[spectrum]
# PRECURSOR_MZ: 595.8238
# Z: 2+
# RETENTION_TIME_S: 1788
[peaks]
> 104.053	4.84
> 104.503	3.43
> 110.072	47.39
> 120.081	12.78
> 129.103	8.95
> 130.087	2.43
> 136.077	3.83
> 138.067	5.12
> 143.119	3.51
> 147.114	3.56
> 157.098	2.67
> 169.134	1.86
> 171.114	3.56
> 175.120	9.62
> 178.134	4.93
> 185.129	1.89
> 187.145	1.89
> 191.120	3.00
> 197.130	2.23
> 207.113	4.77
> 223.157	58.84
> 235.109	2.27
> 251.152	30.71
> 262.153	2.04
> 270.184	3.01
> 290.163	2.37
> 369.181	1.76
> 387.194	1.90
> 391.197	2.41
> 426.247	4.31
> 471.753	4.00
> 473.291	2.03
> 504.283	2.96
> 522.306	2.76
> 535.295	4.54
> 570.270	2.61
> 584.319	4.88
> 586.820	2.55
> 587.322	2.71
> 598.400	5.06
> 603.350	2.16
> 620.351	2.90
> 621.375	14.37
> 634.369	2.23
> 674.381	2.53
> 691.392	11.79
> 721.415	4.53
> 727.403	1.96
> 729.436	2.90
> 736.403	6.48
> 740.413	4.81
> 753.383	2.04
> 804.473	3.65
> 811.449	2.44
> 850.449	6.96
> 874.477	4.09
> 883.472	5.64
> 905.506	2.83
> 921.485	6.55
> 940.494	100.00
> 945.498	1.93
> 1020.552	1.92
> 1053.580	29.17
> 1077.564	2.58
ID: HIGFDVTFVR
Confidence: near certain, 99%
PTMs: none
Matched intensity: 67%
Source protein: Cysteine--tRNA ligase (cysS, A0A4P6HKR2)
Residues: 55-64
Neutral mass: 1189.633 Da
Residues the ladder does not order: T7-V9
Explained peaks:
y1	175.120
y4	522.306
y5	621.375
y6	736.403
y7	883.472
y8	940.494
y9	1053.580
b2	251.152
b5	570.270
b3-H2O	290.163
a2	223.157
parent-H2O++	586.820
internal-IG-CO	143.119
internal-IG	171.114
imm H	110.072
imm F	120.081
parent-H2O++ isotope	587.322

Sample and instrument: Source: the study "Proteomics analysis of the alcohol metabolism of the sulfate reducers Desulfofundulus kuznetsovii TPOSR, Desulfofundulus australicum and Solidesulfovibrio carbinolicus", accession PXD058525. Sample details: material: cells; genotype: wild type; treatment: electron donor: methanol; dose: 20 mM; medium: sulfate basal medium with cobalt and vitamin B12; time: mid-exponential phase. Protease for the digest: trypsin. The instrument in this experiment was Orbitrap Exploris 480; ions were fragmented by HCD.